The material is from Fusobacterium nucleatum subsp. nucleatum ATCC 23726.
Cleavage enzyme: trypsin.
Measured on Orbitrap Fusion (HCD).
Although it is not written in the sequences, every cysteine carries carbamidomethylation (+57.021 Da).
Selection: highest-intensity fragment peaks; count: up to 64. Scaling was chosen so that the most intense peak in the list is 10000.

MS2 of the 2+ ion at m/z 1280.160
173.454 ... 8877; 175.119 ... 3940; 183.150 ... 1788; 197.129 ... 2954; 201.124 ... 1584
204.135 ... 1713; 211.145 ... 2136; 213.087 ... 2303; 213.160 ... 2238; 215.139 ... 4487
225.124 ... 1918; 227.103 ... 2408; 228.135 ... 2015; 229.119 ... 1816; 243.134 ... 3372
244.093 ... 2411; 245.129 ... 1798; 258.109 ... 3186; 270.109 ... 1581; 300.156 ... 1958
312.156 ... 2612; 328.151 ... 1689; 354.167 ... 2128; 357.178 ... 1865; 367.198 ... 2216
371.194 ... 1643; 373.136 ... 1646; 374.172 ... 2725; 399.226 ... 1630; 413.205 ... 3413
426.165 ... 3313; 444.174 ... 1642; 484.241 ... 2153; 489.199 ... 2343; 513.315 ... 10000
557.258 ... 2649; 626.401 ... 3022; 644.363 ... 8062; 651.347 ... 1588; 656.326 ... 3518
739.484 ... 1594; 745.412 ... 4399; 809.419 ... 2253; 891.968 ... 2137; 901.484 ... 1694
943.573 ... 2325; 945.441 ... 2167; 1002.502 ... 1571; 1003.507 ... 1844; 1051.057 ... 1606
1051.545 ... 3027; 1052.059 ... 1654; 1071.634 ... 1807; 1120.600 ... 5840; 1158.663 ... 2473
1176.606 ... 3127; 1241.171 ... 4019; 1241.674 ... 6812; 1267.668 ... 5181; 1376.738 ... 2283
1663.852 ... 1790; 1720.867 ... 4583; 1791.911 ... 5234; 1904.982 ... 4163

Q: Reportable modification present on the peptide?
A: No.

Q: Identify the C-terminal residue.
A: R, that is, arginine.

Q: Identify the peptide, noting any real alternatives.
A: AGEANLVIAGGTESMSGAGFILPGAIR
Chance of being right: 99%

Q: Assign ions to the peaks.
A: 175.119 is y1, 513.315 is y5, 626.401 is y6, 739.484 is y7, 943.573 is y9, 1071.634 is y11, 1158.663 is y12, 1376.738 is y14, 1663.852 is y17, 1720.867 is y18, 1791.911 is y19, 1904.982 is y20, 258.109 is b3, 426.165 is b5-NH3

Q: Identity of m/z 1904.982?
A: The ion y20 accounts for m/z 1904.982: the last 20 residues (IAGGTESMSGAGFILPGAIR), charge 1+.